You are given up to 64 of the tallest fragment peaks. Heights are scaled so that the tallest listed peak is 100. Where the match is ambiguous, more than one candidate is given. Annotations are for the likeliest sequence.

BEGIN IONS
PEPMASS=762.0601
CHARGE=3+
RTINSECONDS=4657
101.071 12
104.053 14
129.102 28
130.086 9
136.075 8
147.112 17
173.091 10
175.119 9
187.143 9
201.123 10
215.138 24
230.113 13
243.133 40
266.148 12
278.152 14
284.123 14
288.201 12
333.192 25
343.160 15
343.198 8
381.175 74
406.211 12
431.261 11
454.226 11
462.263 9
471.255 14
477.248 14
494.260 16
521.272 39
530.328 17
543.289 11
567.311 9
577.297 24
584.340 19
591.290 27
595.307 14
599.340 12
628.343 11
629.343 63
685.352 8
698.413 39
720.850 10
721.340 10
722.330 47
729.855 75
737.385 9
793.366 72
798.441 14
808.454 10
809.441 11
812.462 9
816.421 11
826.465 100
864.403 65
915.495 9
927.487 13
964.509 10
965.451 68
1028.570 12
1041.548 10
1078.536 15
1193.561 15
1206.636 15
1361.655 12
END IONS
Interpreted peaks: 147.112 = y1, 278.152 = y2, 406.211 = y3, 477.248 = y4, 591.290 = y5, 722.330 = y6, 793.366 = y7, 864.403 = y8, 965.451 = y9, 1078.536 = y10, 1193.561 = y11, 1361.655 = y13, 729.855 = y14 2+, 243.133 = b2, 599.340 = b5, 698.413 = b6, 826.465 = b7, 462.263 = b8 2+, 1206.636 = b11, 129.102 = y1-H2O, 130.086 = y1-NH3, 720.850 = y14-H2O 2+, 721.340 = y14-NH3 2+, 808.454 = b7-H2O, 809.441 = b7-NH3, 595.307 = b11-NH3 2+, 215.138 = a2, 173.091 = int(TA), 266.148 = int(PPA), 284.123 = int(PAD), 343.160 = int(DVQ), 343.198 = int(KDV), 381.175 = int(PPAD), 471.255 = int(KDVQ), 494.260 = int(PPADL), 101.071 = Imm-Q, 104.053 = Imm-M
What it could be:
1) IEIKDVQPPADLTAAMNAQMK (confidence 99%)
Elemental formula: C98H166N26O32S2
Bonds covered: 16 of 20
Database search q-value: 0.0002

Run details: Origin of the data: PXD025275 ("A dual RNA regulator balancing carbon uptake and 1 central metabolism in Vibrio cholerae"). Species: Vibrio cholerae O1 biovar El Tor str. N16961. Experimental condition: material: cell lysate immunoprecipitate; genotype: wild type with SPA-tagged vcdP over-expression plasmid; treatment: anti-FLAG pull-down; medium: LB; time: mid-log phase. The enzyme used for digestion was trypsin. Instrument: Q Exactive Plus (fragmentation by HCD).